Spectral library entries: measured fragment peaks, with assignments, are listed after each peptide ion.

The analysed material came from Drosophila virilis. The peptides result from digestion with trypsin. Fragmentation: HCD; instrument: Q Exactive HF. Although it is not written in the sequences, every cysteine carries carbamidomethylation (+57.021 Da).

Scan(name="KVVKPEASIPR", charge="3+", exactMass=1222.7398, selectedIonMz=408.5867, Mz=[85.011,86.097,87.027,92.017,103.022,118.999,129.037,129.103,142.028,147.114,147.175,161.010,173.018,175.120,176.987,178.054,183.150,193.311,195.992,199.181,210.025,212.021,217.659,225.062,226.065,227.058,228.060,228.170,230.076,244.023,253.980,303.422,385.212,449.262,469.099,472.287,543.324,769.421], I=[36.5,31.1,11.5,7.8,9.3,24.5,7.6,100.0,5.0,5.2,4.8,7.0,5.4,7.4,6.1,8.7,9.3,5.4,25.5,6.5,10.8,20.3,10.6,10.3,23.4,11.9,24.2,7.5,5.7,7.5,32.9,39.6,10.3,9.4,5.1,7.2,25.9,68.2], assignment=["","immonium L/I","","","","","","","","","","","","y1","","","","","","","","","","","","","","b2","","","","","y7++","y8++","","y4","y5","y7"])
P(correct): 99%

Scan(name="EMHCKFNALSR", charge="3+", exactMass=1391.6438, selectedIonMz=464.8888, Mz=[103.022,110.072,116.965,118.999,120.081,127.021,129.103,142.034,145.032,153.264,158.093,159.064,159.753,160.043,167.082,175.119,176.020,178.054,185.092,210.026,212.042,218.880,233.096,256.685,262.151,267.958,289.131,303.408,303.446,361.026,375.235,378.195,380.139,394.172,403.939,431.086,446.275,458.889,498.258,540.168,560.312,566.789,707.385,835.488,995.506,1128.261], I=[12.5,89.3,7.2,13.0,69.0,9.1,40.8,10.5,12.1,7.0,7.7,8.1,8.0,14.7,33.5,30.8,16.1,33.8,32.1,100.0,12.5,11.1,28.6,7.8,17.7,8.2,8.5,16.8,37.3,52.6,65.7,42.2,19.3,15.6,7.9,33.0,74.4,15.9,18.2,9.3,59.9,47.6,41.8,10.9,13.2,10.6], assignment=["","immonium H","","","immonium F","","","","","","y1-NH3","","","","","y1","","","","","","","a2","","y2","","internal-CK","","","","y3","y9+++","b3-H2O","","","","y4","parent-H2O+++","y8++","b4-H2O","y5","y9++","y6","y7","y8",""])
P(correct): 99%

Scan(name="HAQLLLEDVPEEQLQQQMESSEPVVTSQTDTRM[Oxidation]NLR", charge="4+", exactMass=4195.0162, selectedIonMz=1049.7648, Mz=[303.408,303.452,356.144,373.171,450.247,484.203,537.058,563.330,597.290,676.412,725.346,785.417,787.735,805.449,806.441,812.390,812.713,817.423,853.410,855.067,855.729,881.933,893.449,920.488,925.449,936.973,968.973,991.548,1001.509,1003.500,1019.555,1033.495,1054.494,1054.811,1060.499,1067.011,1099.014,1131.049,1131.534,1154.523,1155.040,1155.534,1163.054,1163.542,1187.068,1195.073,1196.561,1218.564,1219.073,1227.072,1242.070,1245.662,1259.119,1259.604,1282.597,1291.105,1348.648,1374.682,1502.736,1503.745,1589.281,1589.744,1615.824,1743.889], I=[14.3,15.9,14.4,3.6,5.9,27.0,20.8,18.1,6.3,19.0,6.5,5.5,3.9,6.4,11.6,3.4,4.1,22.2,3.9,4.4,4.4,5.1,4.1,35.2,14.0,14.0,22.5,6.7,16.6,3.8,100.0,28.6,4.9,4.1,6.5,14.9,34.9,13.1,12.1,4.5,6.6,12.0,20.3,25.3,12.8,6.3,5.2,11.1,21.8,20.8,5.3,5.3,9.4,12.8,6.5,19.5,10.0,6.6,4.2,4.8,4.4,5.6,14.1,6.2], assignment=["","","internal-PEE","","b4","internal-PEEQ","","b5","internal-PEEQL","b6","internal-PEEQLQ","y14-CH4SO++","","b7","y6","","","y14++","","","","y15++","","b8","y16++","y17-CH4SO++","y17++","","","","b9","y18++","","","","y19-CH4SO++","y19++","y20-CH4SO++","","y20-NH3++","","","y20++","","","y21-CH4SO++","","y21-NH3++","y21-NH3++ isotope","y21++","","b11","","","y22-NH3++","y22++","","b12","b13","b13 isotope","","","b14","b15"])
P(correct): 99%